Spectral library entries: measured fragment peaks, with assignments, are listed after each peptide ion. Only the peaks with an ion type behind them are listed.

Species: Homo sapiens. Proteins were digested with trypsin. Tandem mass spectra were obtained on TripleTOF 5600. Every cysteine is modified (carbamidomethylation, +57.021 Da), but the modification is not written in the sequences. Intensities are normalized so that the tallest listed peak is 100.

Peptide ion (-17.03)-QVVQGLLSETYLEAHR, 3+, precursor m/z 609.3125
86.098 100.00 "imm. L/I"
136.077 25.46 "imm. Y"
175.120 25.46 "y1"
183.116 25.88 "a2"
282.179 33.72 "a3"
495.253 47.63 "b5"
512.266 40.72 "y4"
553.265 33.79 "y9^2"
625.351 40.36 "y5"
750.382 36.72 "y13-17^2"
758.904 29.10 "y13^2"
788.393 71.53 "y6"
1018.490 36.72 "y8"
Confidence: high